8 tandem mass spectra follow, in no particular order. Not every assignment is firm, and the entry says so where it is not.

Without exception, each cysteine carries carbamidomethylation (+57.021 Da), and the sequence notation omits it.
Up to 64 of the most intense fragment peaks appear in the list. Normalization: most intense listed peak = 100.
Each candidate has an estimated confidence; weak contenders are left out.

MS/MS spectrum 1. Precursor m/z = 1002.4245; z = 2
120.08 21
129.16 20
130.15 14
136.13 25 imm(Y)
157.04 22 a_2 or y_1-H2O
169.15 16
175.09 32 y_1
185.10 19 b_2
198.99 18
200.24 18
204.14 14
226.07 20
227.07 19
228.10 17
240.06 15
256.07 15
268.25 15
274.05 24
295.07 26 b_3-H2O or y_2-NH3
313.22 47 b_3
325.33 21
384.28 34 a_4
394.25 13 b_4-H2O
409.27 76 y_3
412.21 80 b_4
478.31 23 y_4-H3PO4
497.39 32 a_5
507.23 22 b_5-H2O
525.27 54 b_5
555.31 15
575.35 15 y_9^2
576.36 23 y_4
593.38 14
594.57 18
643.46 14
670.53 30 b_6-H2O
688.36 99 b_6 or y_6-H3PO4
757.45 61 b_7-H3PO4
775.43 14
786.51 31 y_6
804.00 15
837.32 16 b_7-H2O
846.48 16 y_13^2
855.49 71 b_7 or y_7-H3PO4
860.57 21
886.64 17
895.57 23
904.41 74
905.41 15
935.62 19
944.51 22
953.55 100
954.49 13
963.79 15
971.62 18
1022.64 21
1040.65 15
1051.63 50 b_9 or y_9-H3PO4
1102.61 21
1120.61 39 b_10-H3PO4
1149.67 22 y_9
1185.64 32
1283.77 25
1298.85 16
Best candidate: SPQVLYS(+79.97)PVS(+79.97)PLS(+79.97)PHR
Estimated confidence: moderate, 80%
Other contenders: SPQVLY(+79.97)SPVS(+79.97)PLS(+79.97)PHR, very low, 10%; SPQVLY(+79.97)S(+79.97)PVSPLS(+79.97)PHR, very low, 5%
The fragments leave the site open.
From protein: Protein bassoon (BSN, Q9UPA5)

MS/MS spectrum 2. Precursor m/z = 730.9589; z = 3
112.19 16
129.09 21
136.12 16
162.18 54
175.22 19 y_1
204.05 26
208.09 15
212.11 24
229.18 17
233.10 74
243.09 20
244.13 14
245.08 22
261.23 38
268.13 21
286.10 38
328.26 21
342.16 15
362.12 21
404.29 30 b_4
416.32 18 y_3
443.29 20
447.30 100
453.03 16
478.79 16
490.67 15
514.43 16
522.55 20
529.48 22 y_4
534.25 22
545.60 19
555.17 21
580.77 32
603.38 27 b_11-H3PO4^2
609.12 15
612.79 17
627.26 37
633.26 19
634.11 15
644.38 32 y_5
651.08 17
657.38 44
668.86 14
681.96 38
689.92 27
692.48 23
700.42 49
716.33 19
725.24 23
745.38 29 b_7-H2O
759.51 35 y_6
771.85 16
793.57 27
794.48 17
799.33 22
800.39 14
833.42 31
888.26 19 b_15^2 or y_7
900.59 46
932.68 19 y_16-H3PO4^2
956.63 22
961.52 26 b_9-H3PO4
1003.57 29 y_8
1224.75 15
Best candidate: KTSSDDES(+79.97)EEDEDDLLQR
Estimated confidence: low, 60%
Other contenders: KTSS(+79.97)DDESEEDEDDLLQR, very low, 15%; KTS(+79.97)SDDESEEDEDDLLQR, very low, 15%; KT(+79.97)SSDDESEEDEDDLLQR, very low, 10%
The fragments leave the site open.
From protein: U3 small nucleolar RNA-associated protein 18 homolog (UTP18, Q9Y5J1)

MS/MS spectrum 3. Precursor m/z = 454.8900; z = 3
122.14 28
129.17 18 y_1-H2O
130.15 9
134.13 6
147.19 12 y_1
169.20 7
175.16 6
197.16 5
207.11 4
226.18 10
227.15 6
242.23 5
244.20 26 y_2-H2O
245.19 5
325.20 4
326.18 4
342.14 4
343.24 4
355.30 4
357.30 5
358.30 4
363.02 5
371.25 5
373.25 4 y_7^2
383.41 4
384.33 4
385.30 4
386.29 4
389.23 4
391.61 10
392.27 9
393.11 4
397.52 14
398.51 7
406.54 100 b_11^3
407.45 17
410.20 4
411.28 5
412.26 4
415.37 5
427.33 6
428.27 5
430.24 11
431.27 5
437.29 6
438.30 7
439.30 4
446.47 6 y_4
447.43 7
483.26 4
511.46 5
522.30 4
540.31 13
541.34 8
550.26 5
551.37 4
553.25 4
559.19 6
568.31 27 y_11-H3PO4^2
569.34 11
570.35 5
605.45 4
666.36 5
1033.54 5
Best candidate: ET(+79.97)PLPVSLPSDK
Estimated confidence: moderate, 75%
Other contenders: ETPLPVS(+79.97)LPSDK, very low, 25%
The fragments leave the site open.
From protein: Protein TASOR 2 (TASOR2, Q5VWN6)

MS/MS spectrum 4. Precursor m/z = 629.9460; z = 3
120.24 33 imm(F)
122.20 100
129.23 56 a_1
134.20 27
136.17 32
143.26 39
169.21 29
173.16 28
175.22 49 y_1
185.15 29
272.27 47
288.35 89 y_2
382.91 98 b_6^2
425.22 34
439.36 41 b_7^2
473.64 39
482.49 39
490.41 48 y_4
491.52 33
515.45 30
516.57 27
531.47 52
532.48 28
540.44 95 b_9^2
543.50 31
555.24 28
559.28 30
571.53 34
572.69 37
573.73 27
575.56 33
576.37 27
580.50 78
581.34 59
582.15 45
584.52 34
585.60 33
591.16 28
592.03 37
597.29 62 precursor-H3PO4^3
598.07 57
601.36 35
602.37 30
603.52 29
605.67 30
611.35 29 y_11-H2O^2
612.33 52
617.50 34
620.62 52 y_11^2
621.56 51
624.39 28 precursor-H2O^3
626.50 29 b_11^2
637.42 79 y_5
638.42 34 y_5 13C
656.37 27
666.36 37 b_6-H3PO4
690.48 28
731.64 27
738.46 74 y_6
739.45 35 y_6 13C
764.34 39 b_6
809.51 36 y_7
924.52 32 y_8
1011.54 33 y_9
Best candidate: RHS(+79.97)TSDLSDATFSDIR
Estimated confidence: low, 50%
Other contenders: RHST(+79.97)SDLSDATFSDIR, very low, 30%; RHSTS(+79.97)DLSDATFSDIR, very low, 15%
The fragments leave the site open.
From protein: Rho GTPase-activating protein 23 (ARHGAP23, Q9P227)

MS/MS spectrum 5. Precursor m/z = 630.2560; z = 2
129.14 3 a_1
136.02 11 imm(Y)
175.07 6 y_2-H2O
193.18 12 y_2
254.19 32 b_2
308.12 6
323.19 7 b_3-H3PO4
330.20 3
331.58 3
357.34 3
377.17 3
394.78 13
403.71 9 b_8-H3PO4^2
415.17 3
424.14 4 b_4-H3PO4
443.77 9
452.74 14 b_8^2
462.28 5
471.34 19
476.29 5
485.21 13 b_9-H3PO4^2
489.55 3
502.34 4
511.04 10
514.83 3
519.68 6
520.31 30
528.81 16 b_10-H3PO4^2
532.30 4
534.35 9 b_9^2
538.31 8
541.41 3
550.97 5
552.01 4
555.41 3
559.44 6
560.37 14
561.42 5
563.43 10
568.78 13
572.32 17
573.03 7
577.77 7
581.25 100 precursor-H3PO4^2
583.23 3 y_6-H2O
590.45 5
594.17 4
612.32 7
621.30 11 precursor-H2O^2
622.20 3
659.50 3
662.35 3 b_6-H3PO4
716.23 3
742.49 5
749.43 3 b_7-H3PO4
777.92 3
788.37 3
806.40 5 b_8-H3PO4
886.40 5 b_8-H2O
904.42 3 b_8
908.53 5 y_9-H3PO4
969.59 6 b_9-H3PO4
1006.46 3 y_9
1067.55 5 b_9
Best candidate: RPS(+79.97)THTSGYSS
Estimated confidence: moderate, 75%
Other contenders: RPST(+79.97)HTSGYSS, very low, 20%
The fragments leave the site open.
From protein: Protein dispatched homolog 2 (DISP2, A7MBM2)

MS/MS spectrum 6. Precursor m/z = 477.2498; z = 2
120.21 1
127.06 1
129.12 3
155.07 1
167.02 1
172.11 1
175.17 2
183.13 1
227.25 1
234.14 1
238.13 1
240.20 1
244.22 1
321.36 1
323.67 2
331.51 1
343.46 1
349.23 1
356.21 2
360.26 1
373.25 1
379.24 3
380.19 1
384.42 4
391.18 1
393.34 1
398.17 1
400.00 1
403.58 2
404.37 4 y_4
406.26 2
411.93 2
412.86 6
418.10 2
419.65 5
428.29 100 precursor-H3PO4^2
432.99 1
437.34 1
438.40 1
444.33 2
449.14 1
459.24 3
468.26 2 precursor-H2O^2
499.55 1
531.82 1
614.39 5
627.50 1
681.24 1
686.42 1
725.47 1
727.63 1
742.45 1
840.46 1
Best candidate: ILS(+79.97)RASAR
Estimated confidence: moderate, 65%
Other contenders: ILSRAS(+79.97)AR, very low, 25%
The fragments leave the site open.

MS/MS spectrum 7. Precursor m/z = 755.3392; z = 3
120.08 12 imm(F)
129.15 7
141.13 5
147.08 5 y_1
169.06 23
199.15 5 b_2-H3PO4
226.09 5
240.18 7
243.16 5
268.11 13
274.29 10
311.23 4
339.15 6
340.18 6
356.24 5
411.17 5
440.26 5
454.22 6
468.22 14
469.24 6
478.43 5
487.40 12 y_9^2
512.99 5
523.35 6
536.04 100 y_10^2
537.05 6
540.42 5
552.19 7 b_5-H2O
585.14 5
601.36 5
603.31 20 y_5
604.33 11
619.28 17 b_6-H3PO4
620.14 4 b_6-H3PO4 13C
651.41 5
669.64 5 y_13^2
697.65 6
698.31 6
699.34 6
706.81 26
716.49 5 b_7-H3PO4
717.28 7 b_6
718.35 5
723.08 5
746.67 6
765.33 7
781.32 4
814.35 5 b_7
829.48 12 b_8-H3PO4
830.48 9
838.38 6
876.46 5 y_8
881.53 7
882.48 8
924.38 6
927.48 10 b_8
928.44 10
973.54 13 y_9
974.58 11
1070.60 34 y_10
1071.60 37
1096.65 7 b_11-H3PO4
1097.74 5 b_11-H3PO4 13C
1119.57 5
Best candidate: ES(+79.97)GTDFPIPAVPPGTDPETEK
Estimated confidence: low, 60%
Other contenders: ESGT(+79.97)DFPIPAVPPGTDPETEK, very low, 35%
The fragments leave the site open.
From protein: Septin-4 (SEPTIN4, O43236)

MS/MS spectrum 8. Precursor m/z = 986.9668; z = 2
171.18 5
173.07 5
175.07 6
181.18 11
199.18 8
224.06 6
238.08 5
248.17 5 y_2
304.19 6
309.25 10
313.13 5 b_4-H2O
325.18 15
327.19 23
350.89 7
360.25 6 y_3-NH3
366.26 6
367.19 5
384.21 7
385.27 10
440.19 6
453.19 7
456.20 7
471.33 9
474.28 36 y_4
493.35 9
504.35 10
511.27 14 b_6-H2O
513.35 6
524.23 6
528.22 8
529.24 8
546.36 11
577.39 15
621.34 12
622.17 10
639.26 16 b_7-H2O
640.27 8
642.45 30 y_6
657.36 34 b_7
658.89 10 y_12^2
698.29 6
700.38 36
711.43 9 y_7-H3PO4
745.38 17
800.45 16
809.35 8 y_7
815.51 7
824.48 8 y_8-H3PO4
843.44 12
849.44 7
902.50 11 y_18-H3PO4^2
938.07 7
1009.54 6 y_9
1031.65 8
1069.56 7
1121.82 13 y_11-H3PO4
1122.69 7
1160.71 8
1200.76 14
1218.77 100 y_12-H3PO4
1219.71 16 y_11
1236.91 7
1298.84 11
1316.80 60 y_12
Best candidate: ADSGPTQPPLSLS(+79.97)PAPETK
Estimated confidence: very high, 98%
From protein: Protein transport protein Sec16A (SEC16A, O15027)

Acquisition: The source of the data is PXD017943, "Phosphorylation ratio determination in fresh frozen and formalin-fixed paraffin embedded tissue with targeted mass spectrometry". The origin of the sample is Homo sapiens. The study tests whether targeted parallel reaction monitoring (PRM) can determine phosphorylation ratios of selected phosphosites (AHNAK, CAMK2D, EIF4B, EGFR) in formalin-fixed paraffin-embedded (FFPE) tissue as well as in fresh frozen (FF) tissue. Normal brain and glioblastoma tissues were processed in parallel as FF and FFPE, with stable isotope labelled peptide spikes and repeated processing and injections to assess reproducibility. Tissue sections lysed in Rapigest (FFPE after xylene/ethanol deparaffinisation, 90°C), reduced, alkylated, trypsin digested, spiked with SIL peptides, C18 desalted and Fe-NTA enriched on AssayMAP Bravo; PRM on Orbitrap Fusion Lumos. For these measurements the instrument was Orbitrap Fusion Lumos. Fragment masses are of low resolution, good to about 0.5 m/z.